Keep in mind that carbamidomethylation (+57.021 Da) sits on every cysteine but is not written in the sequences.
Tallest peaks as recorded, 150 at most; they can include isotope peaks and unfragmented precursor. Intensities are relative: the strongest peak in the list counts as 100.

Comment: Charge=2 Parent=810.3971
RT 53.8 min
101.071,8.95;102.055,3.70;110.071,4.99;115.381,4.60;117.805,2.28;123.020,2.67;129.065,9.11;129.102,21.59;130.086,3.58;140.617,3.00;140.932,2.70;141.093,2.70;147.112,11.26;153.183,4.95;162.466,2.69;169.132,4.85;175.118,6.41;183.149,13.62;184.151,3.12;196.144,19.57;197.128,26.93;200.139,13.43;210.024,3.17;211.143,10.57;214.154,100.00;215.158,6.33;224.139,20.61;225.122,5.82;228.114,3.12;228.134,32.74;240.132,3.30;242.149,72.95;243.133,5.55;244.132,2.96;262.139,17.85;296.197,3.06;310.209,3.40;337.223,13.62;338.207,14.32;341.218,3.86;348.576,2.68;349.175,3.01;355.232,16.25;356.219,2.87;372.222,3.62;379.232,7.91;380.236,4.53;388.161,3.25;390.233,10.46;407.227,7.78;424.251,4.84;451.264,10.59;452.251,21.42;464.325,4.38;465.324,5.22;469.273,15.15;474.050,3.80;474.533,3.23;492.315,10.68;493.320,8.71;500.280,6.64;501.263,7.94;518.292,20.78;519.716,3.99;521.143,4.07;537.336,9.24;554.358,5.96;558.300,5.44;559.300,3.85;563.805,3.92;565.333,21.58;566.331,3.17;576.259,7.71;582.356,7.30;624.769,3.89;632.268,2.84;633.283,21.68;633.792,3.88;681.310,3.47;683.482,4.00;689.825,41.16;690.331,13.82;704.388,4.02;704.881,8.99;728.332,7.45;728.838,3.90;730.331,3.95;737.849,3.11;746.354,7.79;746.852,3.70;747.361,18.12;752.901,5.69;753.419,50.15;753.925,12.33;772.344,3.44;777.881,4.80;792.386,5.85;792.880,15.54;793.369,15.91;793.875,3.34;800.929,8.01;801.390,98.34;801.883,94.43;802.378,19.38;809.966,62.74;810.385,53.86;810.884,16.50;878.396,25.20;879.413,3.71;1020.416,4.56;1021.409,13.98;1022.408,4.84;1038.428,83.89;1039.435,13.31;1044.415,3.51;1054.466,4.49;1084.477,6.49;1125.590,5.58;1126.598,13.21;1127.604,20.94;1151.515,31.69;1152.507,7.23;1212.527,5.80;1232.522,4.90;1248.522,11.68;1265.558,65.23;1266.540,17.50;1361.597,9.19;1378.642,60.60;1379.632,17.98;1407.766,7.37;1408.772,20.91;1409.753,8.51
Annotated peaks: 147.112 -> y1 +K | 262.139 -> y2 +D | 390.233 -> y3 +K | 518.292 -> y4 +Q | 747.361 -> y6 +ND | 878.396 -> y7 +M | 1038.428 -> y8 +C | 519.716 -> y8 2+ | 1151.515 -> y9 +I | 576.259 -> y9 2+ | 1265.558 -> y10 +N | 633.283 -> y10 2+ | 1378.642 -> y11 +I | 689.825 -> y11 2+ | 242.149 -> b2 +QI | 355.232 -> b3 +I | 469.273 -> b4 +N | 582.356 -> b5 +I | 129.102 -> y1-H2O | 130.086 -> y1-NH3 | 244.132 -> y2-H2O | 372.222 -> y3-H2O | 500.280 -> y4-H2O | 501.263 -> y4-NH3 | 730.331 -> y6-NH3 | 1020.416 -> y8-H2O | 1021.409 -> y8-NH3 | 1248.522 -> y10-NH3 | 624.769 -> y10-NH3 2+ | 681.310 -> y11-NH3 2+ | 737.849 -> y12-NH3 2+ | 224.139 -> b2-H2O | 225.122 -> b2-NH3 | 337.223 -> b3-H2O | 338.207 -> b3-NH3 | 451.264 -> b4-H2O | 452.251 -> b4-NH3 | 565.333 -> b5-NH3 | 1084.477 -> b9-H2O | 728.332 -> b12-H2O 2+ | 101.071 -> a1 | 214.154 -> a2 | 801.390 -> precursor-H2O 2+ | 200.139 -> int(IN-CO) | 228.134 -> int(IN) | 341.218 -> int(IIN) | 388.161 -> int(NIC) | 521.143 -> int(CMND) | 215.158 -> a2 13C | 566.331 -> b5-NH3 13C | 690.331 -> y11 2+ 13C | 728.838 -> b12-H2O 2+ 13C | 1022.408 -> y8-NH3 13C | 1039.435 -> y8 13C
Call: QIINICMNDQKDK (confidence 99%)
Mods: only the fixed ones; Formula: C66H114N20O23S2; Theoretical neutral mass: 1618.7807 Da; Mass error: -0.7 ppm; Protein: Tr-type G domain-containing protein (AXG93_1040s1360, A0A176VGF7); Residues: 281-293; Neutral mass: 1618.780 Da; Residues the ladder does not order: Q1-I2, N8-D9

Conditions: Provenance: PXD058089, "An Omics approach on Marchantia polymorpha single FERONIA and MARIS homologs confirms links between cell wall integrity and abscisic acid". Sample species: Marchantia polymorpha. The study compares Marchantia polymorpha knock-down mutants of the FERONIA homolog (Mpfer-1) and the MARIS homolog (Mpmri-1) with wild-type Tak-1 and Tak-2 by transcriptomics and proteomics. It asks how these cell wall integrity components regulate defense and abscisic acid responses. Experimental condition: run type: fraction series; material: thallus with rhizoids; pooled conditions: Tak-1, Tak-2, Mpfer-1, Mpmri-1; extract: strong cation exchange fractionation; fraction: SCX fraction 7. Digestion: trypsin. For these measurements the instrument was Q Exactive Plus and fragmentation was done by HCD.